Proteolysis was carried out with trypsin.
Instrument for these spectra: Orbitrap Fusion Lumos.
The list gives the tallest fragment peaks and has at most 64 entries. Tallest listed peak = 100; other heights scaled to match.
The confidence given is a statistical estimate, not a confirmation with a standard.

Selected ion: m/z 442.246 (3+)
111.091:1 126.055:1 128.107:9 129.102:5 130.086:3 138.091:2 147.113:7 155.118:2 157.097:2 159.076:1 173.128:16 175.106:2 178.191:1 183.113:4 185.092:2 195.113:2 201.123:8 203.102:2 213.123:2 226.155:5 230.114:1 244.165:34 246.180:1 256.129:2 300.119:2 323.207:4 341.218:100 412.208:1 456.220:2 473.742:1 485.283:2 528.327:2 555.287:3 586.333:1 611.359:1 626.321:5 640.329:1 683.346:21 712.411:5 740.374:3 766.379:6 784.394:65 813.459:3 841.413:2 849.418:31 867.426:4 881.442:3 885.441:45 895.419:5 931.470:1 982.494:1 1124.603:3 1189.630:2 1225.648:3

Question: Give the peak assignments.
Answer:
- y1, 147.113
- y2, 244.165
- y3, 341.218
- y6, 640.329
- y11, 1124.603
- y12, 1225.648
- b2, 201.123
- y1-H2O, 129.102
- y1-NH3, 130.086
- y2-H2O, 226.155
- y3-H2O, 323.207
- b2-H2O, 183.113
- a2, 173.128
- PS-CO internal, 157.097
- TG internal, 159.076
- TT-CO internal, 175.106
- PS internal, 185.092
- PP internal, 195.113
- TT internal, 203.102
- TGA internal, 230.114
- PSD internal, 300.119
- RPSD internal, 456.220

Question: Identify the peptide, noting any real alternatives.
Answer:
1. VTTGAVRPSDPPK (0.99)